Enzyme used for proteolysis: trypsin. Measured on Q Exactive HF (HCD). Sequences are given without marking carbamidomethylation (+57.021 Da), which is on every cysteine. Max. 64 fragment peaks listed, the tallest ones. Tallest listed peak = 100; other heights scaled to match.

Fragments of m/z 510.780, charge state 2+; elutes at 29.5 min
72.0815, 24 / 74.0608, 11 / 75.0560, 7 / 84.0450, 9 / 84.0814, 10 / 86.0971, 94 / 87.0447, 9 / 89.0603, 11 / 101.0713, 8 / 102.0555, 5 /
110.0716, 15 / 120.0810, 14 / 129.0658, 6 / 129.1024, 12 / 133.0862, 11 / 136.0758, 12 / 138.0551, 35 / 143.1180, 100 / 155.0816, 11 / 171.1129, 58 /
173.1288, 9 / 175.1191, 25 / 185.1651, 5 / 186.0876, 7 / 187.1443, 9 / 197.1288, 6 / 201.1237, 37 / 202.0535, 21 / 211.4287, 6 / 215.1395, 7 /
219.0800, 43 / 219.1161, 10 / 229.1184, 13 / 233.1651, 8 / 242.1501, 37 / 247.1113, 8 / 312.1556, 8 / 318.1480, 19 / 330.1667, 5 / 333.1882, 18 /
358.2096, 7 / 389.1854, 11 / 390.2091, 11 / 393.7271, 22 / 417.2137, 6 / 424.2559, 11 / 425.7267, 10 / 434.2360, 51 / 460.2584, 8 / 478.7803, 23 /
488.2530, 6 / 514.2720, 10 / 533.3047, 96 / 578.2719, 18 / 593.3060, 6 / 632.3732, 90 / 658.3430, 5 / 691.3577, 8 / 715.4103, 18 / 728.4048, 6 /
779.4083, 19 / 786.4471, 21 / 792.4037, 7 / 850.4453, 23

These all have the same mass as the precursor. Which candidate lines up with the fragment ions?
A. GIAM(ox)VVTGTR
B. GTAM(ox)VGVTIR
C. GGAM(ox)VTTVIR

Final answer: A, GIAM(ox)VVTGTR. b and y ions matched: 13 for A, 1 for B and 2 for C.

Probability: 99%
Fragment annotation:
ion	m/z
a2	143.1180
y5	533.3047
imm L/I	86.0971
y6	632.3732
b2	171.1129
y4	434.2360
AM(ox) internal	219.0800
b3	242.1501
VT internal	201.1237
y1	175.1191
imm V	72.0815
y8	850.4453
prec-CH4SO²⁺	478.7803
y8-CH4SO²⁺	393.7271
y8-CH4SO	786.4471
y7	779.4083
AM(ox)V internal	318.1480
y3	333.1882
y7-CH4SO	715.4103
imm T	74.0608
b5-CH4SO	424.2559
b4	389.1854
y7²⁺	390.2091
M(ox)V-CO internal	219.1161
y8²⁺	425.7267
VT-CO internal	173.1288
M(ox)V internal	247.1113
a5	460.2584
y7-CH4SO²⁺	358.2096
y4-NH3	417.2137
b5	488.2530